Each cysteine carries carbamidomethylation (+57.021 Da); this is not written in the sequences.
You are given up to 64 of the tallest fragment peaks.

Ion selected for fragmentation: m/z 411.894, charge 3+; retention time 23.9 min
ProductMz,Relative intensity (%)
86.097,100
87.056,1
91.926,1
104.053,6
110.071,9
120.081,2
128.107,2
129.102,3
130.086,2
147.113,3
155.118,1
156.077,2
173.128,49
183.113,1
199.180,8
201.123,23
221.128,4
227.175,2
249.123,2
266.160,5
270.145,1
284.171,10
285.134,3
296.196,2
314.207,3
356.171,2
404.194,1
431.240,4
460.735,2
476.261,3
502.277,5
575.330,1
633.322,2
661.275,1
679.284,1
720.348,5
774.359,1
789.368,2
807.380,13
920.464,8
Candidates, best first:
1. ISILSSMAFHK (0.99)
Modifications: none
Monoisotopic mass: 1232.6587 Da
Intensity explained: 92%
Bond coverage: 9 of 10
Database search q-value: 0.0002
Protein: Homoserine dehydrogenase (Cthe_0290, A3DC50)
Location: 206-216
Residues the ladder does not order: I1-S2
Annotated peaks: 86.10 is immonium L/I, 104.05 is immonium M, 110.07 is immonium H, 120.08 is immonium F, 129.10 is y1-H2O, 130.09 is y1-NH3, 147.11 is y1, 173.13 is a2, 183.11 is b2-H2O, 199.18 is internal IL-CO, 201.12 is b2, 227.18 is internal IL, 266.16 is y2-H2O, 284.17 is y2, 285.13 is internal FH, 296.20 is b3-H2O, 314.21 is b3, 356.17 is internal AFH, 404.19 is y7++, 431.24 is y3, 460.74 is y8++, 502.28 is y4, 633.32 is y5, 720.35 is y6, 789.37 is y7-H2O, 807.38 is y7, 920.46 is y8

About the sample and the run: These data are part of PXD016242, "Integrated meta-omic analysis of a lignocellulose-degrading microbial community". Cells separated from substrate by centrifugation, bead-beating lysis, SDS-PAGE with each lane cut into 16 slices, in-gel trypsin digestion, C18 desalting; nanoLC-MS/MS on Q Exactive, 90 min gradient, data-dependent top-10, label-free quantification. Recorded for this sample: organism: SEM1b microbial consortium (Ruminiclostridium thermocellum, Coprothermobacter proteolyticus, Methanothermobacter thermautotrophicus and others); material: cells from culture; medium: spruce cellulose medium; time: 13 h. For digestion, trypsin was used. Spectra were recorded on Q Exactive using HCD fragmentation.